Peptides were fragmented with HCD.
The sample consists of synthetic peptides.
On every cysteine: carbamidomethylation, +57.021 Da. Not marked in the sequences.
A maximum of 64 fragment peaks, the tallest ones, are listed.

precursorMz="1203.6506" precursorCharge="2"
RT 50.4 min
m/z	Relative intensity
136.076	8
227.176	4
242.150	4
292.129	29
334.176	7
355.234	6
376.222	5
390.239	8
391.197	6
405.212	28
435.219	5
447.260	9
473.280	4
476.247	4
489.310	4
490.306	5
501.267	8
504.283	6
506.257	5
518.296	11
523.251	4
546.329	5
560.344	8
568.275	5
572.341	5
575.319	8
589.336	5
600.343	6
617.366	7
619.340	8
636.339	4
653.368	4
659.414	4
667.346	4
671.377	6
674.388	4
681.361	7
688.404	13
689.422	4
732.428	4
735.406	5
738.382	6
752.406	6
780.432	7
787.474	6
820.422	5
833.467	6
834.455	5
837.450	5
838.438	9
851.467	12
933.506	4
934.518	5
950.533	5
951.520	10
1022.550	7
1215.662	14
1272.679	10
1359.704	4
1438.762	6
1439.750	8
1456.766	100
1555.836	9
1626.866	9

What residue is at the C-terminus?
The residue is lysine (K).

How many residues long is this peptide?
It contains 23 residues.

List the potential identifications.
YQLLYVAVPSGPPSTTILASSNK
P(correct): 99%

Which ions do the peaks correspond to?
[(136.08, "Imm-Y"), (227.18, "internal-LL"), (242.15, "internal-QL"), (292.13, "b_2"), (334.18, "internal-YVA"), (355.23, "internal-QLL"), (376.22, "internal-LYV"), (390.24, "internal-LLY"), (405.21, "b_3"), (435.22, "y_4"), (447.26, "internal-LYVA"), (489.31, "internal-LLYV"), (490.31, "a_4"), (501.27, "b_4-NH3"), (506.26, "y_5"), (518.30, "b_4"), (523.25, "internal-PSGPPS"), (619.34, "y_6"), (653.37, "a_5"), (681.36, "b_5"), (732.43, "y_7"), (780.43, "b_6"), (833.47, "y_8"), (851.47, "b_7"), (933.51, "b_8-NH3"), (934.52, "y_9"), (950.53, "b_8"), (1215.66, "y_12"), (1272.68, "y_13"), (1359.70, "y_14"), (1438.76, "y_15-H2O"), (1439.75, "y_15-NH3"), (1456.77, "y_15"), (1555.84, "y_16"), (1626.87, "y_17")]

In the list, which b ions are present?
b2, b3, b4, b5, b6, b7 and b8.

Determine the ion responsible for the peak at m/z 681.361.
Assignment for m/z 681.361: b_5, i.e. the first 5 residues (YQLLY), charge 1+.

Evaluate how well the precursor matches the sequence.
Theoretical m/z 1203.6494; mass error +1.0 ppm.

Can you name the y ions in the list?
y4, y5, y6, y7, y8, y9, y12, y13, y14, y15, y16 and y17.